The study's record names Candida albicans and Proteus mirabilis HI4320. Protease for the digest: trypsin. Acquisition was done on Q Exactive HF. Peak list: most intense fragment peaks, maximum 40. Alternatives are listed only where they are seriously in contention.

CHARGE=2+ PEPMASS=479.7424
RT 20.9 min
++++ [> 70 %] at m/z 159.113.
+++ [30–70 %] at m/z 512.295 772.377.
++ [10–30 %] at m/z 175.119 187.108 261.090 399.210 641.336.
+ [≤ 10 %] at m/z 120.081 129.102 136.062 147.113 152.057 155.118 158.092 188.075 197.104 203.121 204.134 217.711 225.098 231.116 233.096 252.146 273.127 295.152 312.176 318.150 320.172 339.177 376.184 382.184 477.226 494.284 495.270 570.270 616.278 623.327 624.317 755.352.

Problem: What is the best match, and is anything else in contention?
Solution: SVMEISHR
How sure: confident
Other possibilities: none in contention

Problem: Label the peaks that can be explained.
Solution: 158.092 [y1-NH3], 159.113 [a2], 175.119 [y1], 187.108 [b2], 197.104 [internal SH-CO], 203.121 [internal VM-CO], 225.098 [internal SH], 231.116 [internal VM], 233.096 [internal ME-CO], 261.090 [internal ME], 295.152 [y2-NH3], 312.176 [y2], 318.150 [b3], 382.184 [y3-NH3], 399.210 [y3], 494.284 [y4-H2O], 495.270 [y4-NH3], 512.295 [y4], 623.327 [y5-H2O], 624.317 [y5-NH3], 641.336 [y5], 755.352 [y6-NH3], 772.377 [y6]

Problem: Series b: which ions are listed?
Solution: b2 and b3.

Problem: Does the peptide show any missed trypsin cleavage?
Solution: Count: 0.

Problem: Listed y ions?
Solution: y1, y2, y3, y4, y5 and y6.